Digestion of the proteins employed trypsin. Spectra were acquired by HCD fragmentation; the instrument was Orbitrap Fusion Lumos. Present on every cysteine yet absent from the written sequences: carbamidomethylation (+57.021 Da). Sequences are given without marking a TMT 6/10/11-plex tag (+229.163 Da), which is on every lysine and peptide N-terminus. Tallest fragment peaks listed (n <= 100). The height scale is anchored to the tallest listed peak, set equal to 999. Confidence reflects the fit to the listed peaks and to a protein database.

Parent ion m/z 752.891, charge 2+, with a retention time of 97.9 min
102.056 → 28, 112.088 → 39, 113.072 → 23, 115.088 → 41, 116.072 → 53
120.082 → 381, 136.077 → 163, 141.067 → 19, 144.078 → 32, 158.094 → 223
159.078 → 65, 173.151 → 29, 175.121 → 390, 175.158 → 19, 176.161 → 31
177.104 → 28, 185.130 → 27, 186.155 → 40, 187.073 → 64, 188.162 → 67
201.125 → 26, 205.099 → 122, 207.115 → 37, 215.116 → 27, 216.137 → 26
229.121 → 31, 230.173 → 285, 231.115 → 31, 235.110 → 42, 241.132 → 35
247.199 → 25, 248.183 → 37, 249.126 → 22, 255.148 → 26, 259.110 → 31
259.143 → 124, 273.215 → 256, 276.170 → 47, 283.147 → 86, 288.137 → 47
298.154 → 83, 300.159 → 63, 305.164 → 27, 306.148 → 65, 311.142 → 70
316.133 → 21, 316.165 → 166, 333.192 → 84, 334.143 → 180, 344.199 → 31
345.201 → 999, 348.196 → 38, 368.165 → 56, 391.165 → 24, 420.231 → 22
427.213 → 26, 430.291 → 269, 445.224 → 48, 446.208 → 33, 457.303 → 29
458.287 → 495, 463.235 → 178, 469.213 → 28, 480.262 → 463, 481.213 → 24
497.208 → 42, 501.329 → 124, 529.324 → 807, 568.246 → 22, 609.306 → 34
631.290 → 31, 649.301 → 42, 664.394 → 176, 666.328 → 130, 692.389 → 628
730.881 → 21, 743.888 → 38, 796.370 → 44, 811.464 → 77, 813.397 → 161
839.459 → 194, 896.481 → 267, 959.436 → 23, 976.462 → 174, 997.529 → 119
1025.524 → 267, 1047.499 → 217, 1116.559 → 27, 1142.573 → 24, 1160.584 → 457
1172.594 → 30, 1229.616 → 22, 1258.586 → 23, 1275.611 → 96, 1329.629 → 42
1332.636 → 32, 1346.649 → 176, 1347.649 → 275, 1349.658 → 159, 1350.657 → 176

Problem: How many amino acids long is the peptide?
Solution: Length: 11 residues.

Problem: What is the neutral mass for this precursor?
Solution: Subtract 1.00728 from the m/z and multiply the result by 2: 1503.767 Da.

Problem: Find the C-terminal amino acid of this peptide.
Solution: R (arginine).

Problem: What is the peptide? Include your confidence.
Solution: DLAYFGEFGTR, 99%

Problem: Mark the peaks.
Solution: 102.056: immonium E; 112.088: immonium R-NH3; 120.082: immonium F; 136.077: immonium Y; 141.067: internal GT-H2O; 158.094: y1-NH3; 159.078: internal GT; 175.121: y1; 177.104: internal FG-CO; 185.130: internal LA; 187.073: internal GE; 205.099: internal FG; 207.115: internal AY-CO; 230.173: whole tag; 235.110: internal AY; 259.143: y2-NH3; 276.170: y2; 283.147: internal YF-CO; 288.137: internal FGT-H2O; 306.148: internal FGT; 311.142: internal YF; 316.133: internal FGE-H2O; 316.165: y3-NH3; 333.192: y3; 334.143: internal FGE; 345.201: b1; 348.196: internal LAY; 368.165: internal YFG; 391.165: internal GEFG; 430.291: a2; 458.287: b2; 463.235: y4-NH3; 480.262: y4; 481.213: internal FGEF; 497.208: internal YFGE; 501.329: a3; 529.324: b3; 609.306: y5; 649.301: y6-NH3; 664.394: a4; 666.328: y6; 692.389: b4; 743.888: parent-H2O++; 796.370: y7-NH3; 811.464: a5; 813.397: y7; 839.459: b5; 896.481: b6; 959.436: y8-NH3; 976.462: y8; 997.529: a7; 1025.524: b7; 1047.499: y9; 1142.573: y10-H2O; 1160.584: y10; 1172.594: b8; 1229.616: b9

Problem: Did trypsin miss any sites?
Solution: No missed sites.